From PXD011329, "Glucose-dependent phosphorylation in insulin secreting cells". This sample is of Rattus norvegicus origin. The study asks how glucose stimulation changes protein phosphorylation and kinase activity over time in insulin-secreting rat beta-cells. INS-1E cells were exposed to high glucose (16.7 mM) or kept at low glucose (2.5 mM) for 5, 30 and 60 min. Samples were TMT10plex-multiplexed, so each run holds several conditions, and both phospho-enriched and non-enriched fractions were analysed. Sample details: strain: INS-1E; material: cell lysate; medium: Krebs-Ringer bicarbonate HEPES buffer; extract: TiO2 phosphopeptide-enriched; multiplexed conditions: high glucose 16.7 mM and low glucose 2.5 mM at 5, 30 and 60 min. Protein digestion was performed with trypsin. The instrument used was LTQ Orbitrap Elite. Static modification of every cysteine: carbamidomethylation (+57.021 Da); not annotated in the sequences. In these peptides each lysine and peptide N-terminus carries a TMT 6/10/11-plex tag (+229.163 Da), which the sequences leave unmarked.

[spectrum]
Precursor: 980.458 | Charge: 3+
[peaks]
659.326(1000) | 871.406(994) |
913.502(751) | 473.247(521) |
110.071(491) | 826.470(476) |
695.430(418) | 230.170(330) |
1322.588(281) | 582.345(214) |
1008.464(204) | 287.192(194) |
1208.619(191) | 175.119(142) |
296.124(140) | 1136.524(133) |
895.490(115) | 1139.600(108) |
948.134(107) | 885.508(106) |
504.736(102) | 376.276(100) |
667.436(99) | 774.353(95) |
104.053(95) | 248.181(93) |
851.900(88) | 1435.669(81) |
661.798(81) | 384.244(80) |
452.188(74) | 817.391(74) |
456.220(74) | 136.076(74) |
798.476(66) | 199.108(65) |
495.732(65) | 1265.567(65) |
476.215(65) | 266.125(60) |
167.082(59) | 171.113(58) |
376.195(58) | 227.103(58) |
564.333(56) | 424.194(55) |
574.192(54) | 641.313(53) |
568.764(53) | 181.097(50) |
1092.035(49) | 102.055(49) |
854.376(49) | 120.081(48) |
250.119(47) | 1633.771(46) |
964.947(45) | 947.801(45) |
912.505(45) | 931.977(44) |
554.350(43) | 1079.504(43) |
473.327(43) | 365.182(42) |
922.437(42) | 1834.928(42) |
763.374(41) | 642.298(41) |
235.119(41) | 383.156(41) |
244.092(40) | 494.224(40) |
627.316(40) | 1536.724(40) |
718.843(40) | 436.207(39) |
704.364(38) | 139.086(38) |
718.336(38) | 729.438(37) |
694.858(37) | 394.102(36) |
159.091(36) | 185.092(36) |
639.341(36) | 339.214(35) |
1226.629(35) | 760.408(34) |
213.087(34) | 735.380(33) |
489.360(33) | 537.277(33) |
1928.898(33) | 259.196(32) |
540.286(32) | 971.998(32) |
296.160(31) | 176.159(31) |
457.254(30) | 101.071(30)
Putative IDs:
1. GPPTLMSPES[Phospho]PTLGEGAHPDWPGGSR: 99%
Modified residues: phosphorylation on S10
Calculated monoisotopic mass: 2938.3524 Da
Explained intensity: 85%
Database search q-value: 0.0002
Measured neutral mass: 2938.352 Da
Stretches of unproven order: P3-T4, P8-E9, G23-S25
Fragment ions:
ion	m/z
imm E	102.055
imm M	104.053
imm H	110.071
imm W	159.091
int(SP-H2O)	167.082
int(LG)	171.113
y1	175.119
int(PT-H2O)	181.097
int(SP)	185.092
int(PT)	199.108
int(PD)	213.087
int(PE)	227.103
whole tag	230.170
int(HP)	235.119
int(GEG)	244.092
a1	259.196
int(GAH)	266.125
b1	287.192
int(PPT)	296.160
y4	376.195
b2	384.244
int(PES[Phospho])	394.102
y8^2	436.207
y5-NH3	456.220
y5	473.247
y9-H2O^2	495.732
y9^2	504.736
int(PPTLM)	540.286
a4	554.350
b4-H2O	564.333
y11^2	568.764
b4	582.345
int(PPTLMS)	627.316
y6-H2O	641.313
y6-NH3	642.298
y6	659.326
y13^2	661.798
a5	667.436
b5	695.430
y14^2	718.336
y14^2 isotope	718.843
y7	774.353
a6	798.476
y16^2	817.391
b6	826.470
y17-H3PO4^2	851.900
y8-NH3	854.376
y8	871.406
a7	885.508
b7-H2O	895.490
b7	913.502
parent-H3PO4^3	947.801
parent-H3PO4^3 isotope	948.134
y19-H3PO4^2	964.947
y9	1008.464
y10	1079.504
b20-H3PO4^2	1092.035
y11	1136.524
b9	1139.600
b10-H3PO4	1208.619
y12	1265.567
y13	1322.588
y14	1435.669
y15	1536.724
y16	1633.771
y19-H3PO4	1928.898